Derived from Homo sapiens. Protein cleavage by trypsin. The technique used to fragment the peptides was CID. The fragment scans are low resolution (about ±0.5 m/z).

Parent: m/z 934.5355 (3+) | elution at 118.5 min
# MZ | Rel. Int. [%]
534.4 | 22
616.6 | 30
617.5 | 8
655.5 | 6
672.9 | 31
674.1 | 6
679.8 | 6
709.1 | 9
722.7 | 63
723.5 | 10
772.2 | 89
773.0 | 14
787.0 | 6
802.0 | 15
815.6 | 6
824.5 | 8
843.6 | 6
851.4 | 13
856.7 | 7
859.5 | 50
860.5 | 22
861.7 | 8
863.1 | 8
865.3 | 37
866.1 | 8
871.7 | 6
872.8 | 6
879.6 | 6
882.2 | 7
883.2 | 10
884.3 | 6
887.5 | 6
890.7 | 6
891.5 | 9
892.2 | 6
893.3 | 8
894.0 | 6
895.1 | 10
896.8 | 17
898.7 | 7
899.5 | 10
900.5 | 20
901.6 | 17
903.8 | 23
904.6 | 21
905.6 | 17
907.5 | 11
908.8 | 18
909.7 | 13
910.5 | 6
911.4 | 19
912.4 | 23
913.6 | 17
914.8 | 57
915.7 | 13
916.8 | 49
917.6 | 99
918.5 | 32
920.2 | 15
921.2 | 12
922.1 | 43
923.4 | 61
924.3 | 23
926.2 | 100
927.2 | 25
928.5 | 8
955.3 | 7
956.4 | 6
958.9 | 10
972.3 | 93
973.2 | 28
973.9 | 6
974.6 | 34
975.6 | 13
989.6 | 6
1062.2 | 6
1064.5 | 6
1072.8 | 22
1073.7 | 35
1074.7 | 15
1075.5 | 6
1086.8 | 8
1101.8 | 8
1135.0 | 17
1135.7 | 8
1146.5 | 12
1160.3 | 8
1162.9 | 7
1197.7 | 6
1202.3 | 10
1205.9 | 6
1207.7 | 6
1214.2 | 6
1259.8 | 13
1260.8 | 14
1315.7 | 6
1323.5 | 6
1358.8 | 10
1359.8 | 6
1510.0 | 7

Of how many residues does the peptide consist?
The peptide is 19 residues long.

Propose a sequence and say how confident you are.
1. [TMT6plex]-SAIK[TMT6plex]EEDLVVWVDPLDGTK[TMT6plex] (99%)

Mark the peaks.
y3 (534.4); b7++ (616.6); b8++ (672.9); b9++ (722.7); b10++ (772.2); y13++ (843.6); y6 (859.5); y6 iso1 (860.5); b11++ (865.3); b12++ (914.8); b13++ (972.3); y7 (974.6); y7 iso1 (975.6); y8 (1073.7); y8 iso1 (1074.7); b16++ (1135.0); y17++ (1207.7); y9 (1259.8); y10 (1358.8); y10 iso1 (1359.8)

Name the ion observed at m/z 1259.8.
Identity of m/z 1259.8: y9 - the last 9 residues (WVDPLDGTK), charge 1+.

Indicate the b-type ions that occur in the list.
b7, b8, b9, b10, b11, b12, b13 and b16.

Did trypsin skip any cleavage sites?
1 in total, after K4.